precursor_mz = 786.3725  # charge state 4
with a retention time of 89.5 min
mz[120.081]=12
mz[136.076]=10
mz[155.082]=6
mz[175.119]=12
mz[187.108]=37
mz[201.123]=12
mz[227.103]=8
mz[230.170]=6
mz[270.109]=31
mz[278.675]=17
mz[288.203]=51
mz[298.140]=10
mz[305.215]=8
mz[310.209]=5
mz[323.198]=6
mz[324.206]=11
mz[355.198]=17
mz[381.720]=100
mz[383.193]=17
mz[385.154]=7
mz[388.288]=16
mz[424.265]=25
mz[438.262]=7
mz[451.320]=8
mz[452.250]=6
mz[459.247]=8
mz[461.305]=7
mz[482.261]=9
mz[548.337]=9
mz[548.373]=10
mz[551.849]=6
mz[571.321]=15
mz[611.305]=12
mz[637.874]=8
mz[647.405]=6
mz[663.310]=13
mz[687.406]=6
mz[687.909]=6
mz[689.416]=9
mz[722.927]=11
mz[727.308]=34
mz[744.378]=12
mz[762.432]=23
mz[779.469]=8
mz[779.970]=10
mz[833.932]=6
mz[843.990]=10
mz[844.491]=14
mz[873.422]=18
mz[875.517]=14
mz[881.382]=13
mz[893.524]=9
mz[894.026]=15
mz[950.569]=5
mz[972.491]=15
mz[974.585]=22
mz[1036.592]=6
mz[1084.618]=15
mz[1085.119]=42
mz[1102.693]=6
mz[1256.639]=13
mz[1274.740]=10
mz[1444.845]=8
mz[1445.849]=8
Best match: [TMTpro]-M[Oxidation]C[Carbamidomethyl]DPGM[Oxidation]TAFEPEALGNLVEGLDFHR (fairly confident, 90%)
Modified residues: a TMTpro tag on the N-terminus, oxidation on M1, carbamidomethylation on C2 and oxidation on M6; Elemental formula: C129[13C]7H209N33[15N]2O44S3; Theoretical neutral mass: 3141.4530 Da; Intensity explained: 19%; Source protein: Calcium/calmodulin-dependent protein kinase type II subunit alpha (Camk2a, P11798); Organism: Mus musculus
Peak identities:
mz[120.081]=12 [imm F]
mz[136.076]=10 [?]
mz[155.082]=6 [?]
mz[175.119]=12 [y1]
mz[187.108]=37 [?]
mz[201.123]=12 [?]
mz[227.103]=8 [?]
mz[230.170]=6 [?]
mz[270.109]=31 [?]
mz[278.675]=17 [?]
mz[288.203]=51 [?]
mz[298.140]=10 [?]
mz[305.215]=8 [tag ion]
mz[310.209]=5 [?]
mz[323.198]=6 [?]
mz[324.206]=11 [?]
mz[355.198]=17 [?]
mz[381.720]=100 [?]
mz[383.193]=17 [?]
mz[385.154]=7 [?]
mz[388.288]=16 [?]
mz[424.265]=25 [?]
mz[438.262]=7 [?]
mz[451.320]=8 [?]
mz[452.250]=6 [b1]
mz[459.247]=8 [y3]
mz[461.305]=7 [?]
mz[482.261]=9 [?]
mz[548.337]=9 [?]
mz[548.373]=10 [?]
mz[551.849]=6 [?]
mz[571.321]=15 [?]
mz[611.305]=12 [?]
mz[637.874]=8 [?]
mz[647.405]=6 [?]
mz[663.310]=13 [b3-64]
mz[687.406]=6 [?]
mz[687.909]=6 [?]
mz[689.416]=9 [?]
mz[722.927]=11 [?]
mz[727.308]=34 [b3]
mz[744.378]=12 [y6]
mz[762.432]=23 [?]
mz[779.469]=8 [?]
mz[779.970]=10 [?]
mz[833.932]=6 [y15^2]
mz[843.990]=10 [?]
mz[844.491]=14 [?]
mz[873.422]=18 [y7]
mz[875.517]=14 [?]
mz[881.382]=13 [b5]
mz[893.524]=9 [?]
mz[894.026]=15 [?]
mz[950.569]=5 [?]
mz[972.491]=15 [y8]
mz[974.585]=22 [?]
mz[1036.592]=6 [?]
mz[1084.618]=15 [?]
mz[1085.119]=42 [?]
mz[1102.693]=6 [?]
mz[1256.639]=13 [y11]
mz[1274.740]=10 [?]
mz[1444.845]=8 [?]
mz[1445.849]=8 [?]

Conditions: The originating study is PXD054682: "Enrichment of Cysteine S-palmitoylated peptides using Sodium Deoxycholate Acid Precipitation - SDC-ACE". The study's record names Acyrthosiphon pisum and Mus musculus. Recorded for this sample: material: tissue membrane protein fraction (pooled TMT mix of six tissues); tmt channels: kidney, heart, brain, liver, brown adipose tissue, white adipose tissue (2 replicates each), tissue mixture; extract: SDC-ACE enriched de-palmitoylated peptides; method: TMTpro labelling, high pH RP fractionation, Orbitrap Exploris 480, HCD; fraction: high pH fraction 05. Digest: trypsin. Fragmentation was carried out by HCD.